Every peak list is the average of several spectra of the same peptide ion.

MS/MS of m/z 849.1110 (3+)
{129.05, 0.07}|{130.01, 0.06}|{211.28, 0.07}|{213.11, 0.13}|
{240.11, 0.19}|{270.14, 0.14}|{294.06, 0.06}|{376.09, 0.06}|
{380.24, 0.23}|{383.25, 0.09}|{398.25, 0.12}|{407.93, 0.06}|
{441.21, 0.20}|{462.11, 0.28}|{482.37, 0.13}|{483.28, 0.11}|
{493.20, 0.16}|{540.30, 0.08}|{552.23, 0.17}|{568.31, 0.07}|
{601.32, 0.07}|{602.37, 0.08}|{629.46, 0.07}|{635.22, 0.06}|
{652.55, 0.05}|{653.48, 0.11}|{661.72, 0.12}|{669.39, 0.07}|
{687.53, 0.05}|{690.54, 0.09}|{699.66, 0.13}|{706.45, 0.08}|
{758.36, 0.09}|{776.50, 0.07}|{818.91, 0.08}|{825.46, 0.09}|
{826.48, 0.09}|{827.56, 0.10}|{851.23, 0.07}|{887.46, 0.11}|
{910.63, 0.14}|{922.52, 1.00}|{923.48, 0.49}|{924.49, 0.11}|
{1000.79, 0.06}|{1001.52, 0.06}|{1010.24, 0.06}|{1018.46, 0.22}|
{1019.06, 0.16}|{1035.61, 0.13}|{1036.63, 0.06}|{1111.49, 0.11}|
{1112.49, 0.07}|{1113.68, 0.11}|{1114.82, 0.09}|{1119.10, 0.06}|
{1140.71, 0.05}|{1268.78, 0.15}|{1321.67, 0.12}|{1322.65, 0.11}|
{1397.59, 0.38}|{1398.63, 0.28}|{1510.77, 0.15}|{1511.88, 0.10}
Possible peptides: {"Q[Gln->pyro-Glu]QASIGTQIDKDELLPGDLVFFK": "99%"}
Modifications: cyclisation to pyroglutamate on Q1
Explained intensity: 59%
Cleavages seen: 12 of 22
Protein: Probable endopeptidase NlpC (nlpC, P23898)
Location: 84-106
Order not fixed by the main ion series: Q1-Q2, A3-S4, I5-G6, Q8-I9, D10-D12, G17-D18, L19-V20, F21-K23
Peak labels: y8 922.52; y8+i 923.48; b13 1397.59; b13+i 1398.63; y8(2+) 462.11; b4-H2O 380.24; y18(2+) or y9-NH3 1018.46; y3 441.21; b2 240.11; b5-H2O 493.20; b12 1268.78; b14 1510.77; b9 910.63; y9 1035.61; b13(2+) 699.66; b4 398.25; y5 653.48; b14+i 1511.88; y7 825.46; b13-H2O(2+) 690.54; y14(2+) 818.91; y1-H2O 129.05; b7 669.39; b6 568.31; y9+i 1036.63

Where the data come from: Source organism: Escherichia coli. Ion dissociation was performed by HCD. Low-resolution MS/MS; allow 0.5 m/z on fragment masses.